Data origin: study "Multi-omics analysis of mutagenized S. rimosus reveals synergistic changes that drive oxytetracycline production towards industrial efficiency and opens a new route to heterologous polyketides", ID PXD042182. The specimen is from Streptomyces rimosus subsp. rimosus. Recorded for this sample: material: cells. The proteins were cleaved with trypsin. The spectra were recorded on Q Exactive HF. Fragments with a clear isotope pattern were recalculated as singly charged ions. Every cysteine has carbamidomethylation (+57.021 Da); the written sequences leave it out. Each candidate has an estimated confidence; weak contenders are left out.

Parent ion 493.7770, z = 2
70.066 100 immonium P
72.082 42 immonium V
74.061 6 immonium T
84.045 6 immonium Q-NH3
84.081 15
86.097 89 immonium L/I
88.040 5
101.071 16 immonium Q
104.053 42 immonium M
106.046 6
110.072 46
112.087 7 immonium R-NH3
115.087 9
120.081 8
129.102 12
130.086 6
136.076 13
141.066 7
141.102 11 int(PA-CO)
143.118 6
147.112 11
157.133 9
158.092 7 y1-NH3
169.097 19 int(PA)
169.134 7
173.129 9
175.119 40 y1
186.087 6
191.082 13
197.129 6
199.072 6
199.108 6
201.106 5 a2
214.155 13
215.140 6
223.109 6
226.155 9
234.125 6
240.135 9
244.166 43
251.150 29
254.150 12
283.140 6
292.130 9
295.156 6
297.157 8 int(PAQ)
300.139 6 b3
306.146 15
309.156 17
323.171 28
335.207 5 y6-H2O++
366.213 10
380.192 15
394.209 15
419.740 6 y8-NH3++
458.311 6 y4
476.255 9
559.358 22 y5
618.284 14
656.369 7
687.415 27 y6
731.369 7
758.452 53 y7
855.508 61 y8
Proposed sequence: MPAQTAIVR (very strong, 99%)
Theoretical neutral mass: 985.5379 Da | Precursor mass error: +1.6 ppm | Precursor neutral mass: 985.539 Da